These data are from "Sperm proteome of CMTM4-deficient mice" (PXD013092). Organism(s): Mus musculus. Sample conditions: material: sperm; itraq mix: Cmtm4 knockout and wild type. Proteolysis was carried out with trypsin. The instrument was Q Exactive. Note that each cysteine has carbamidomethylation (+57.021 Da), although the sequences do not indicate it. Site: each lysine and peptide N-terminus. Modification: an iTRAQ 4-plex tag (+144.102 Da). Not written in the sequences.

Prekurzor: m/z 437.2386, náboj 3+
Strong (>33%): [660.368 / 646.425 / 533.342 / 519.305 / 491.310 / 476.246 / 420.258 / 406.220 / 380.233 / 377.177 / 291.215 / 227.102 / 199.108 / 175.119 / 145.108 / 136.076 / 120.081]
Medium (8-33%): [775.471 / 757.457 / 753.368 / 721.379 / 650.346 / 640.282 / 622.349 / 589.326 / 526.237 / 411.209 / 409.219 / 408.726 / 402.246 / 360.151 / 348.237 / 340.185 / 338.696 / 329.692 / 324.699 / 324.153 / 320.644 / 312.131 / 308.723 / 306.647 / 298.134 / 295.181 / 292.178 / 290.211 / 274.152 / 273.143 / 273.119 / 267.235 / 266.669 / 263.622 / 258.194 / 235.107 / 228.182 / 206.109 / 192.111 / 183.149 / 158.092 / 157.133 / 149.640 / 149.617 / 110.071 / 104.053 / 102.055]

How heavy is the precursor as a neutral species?
1308.694 Da, i.e. (m/z − 1.00728) × 3.

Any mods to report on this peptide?
The answer is no.

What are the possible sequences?
FNLMAIVSDR (confident)

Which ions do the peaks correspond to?
b3: 519.305
imm(F): 120.081
y1: 175.119
y4: 476.246
b2: 406.220
a3: 491.310
y3: 377.177
y6: 660.368
intact tag: 145.108
b4: 650.346
y5: 589.326
imm(M): 104.053
y3-NH3: 360.151
y1-NH3: 158.092
y2-NH3: 273.119
y9 3+: 340.185
b5: 721.379
b1: 292.178
a4: 622.349